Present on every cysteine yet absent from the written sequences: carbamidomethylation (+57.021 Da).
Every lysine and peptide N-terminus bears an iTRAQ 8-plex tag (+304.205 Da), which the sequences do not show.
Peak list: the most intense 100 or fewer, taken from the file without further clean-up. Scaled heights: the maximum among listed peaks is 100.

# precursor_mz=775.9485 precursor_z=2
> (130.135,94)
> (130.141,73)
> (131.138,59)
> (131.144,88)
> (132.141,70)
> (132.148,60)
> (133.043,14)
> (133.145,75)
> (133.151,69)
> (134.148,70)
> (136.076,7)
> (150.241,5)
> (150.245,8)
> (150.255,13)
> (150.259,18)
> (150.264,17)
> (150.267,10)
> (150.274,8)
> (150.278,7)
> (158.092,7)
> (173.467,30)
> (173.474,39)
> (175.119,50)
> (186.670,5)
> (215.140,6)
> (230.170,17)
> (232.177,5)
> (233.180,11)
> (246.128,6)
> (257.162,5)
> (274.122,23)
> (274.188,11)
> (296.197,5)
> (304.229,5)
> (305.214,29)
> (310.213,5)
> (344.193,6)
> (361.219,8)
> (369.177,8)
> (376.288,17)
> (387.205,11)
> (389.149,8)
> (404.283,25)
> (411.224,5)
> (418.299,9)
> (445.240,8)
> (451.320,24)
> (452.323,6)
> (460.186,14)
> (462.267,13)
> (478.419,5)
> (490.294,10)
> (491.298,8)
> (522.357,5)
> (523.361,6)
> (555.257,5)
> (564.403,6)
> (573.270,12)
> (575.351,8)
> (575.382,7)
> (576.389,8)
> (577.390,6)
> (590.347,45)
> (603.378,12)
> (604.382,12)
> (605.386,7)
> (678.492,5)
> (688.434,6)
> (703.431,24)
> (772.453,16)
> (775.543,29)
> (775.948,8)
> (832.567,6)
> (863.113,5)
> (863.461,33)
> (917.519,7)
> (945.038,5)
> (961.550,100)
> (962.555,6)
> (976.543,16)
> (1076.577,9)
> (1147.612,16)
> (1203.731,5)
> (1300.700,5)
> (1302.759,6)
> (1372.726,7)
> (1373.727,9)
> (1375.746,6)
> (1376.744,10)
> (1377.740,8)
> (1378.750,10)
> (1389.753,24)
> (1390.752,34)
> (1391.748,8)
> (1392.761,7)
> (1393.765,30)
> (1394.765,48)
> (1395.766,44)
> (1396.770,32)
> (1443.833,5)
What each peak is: 175.119 y1 +R, 274.188 y2 +V, 361.219 y3 +S, 462.267 y4 +T, 575.351 y5 +I, 688.434 y6 +L, 961.550 y8 +LC, 1076.577 y9 +D, 1147.612 y10 +A, 404.283 b1 +V, 590.347 b3 +AD, 703.431 b4 +L, 863.461 b5 +C, 976.543 b6 +L, 158.092 y1-NH3, 257.162 y2-NH3, 344.193 y3-NH3, 445.240 y4-NH3, 376.288 a1, 775.948 p 2+, 387.205 int LCL, 389.149 int DLC, 460.186 int ADLC, 133.043 imm(C(cam)), 305.214 tag ion, 962.555 y8 isotope
What it could be:
* VADLCLITSVR - 0.99
Modified residues: only the fixed ones
Calculated mass: 1549.8805 Da
Precursor error: +1.3 ppm
Matched intensity: 26%
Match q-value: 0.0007
Species: Saccharomyces cerevisiae
Precursor neutral mass: 1549.882 Da

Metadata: Sample source (organism): Saccharomyces cerevisiae. Enzymatic digestion was performed using trypsin. Ion dissociation was performed by HCD.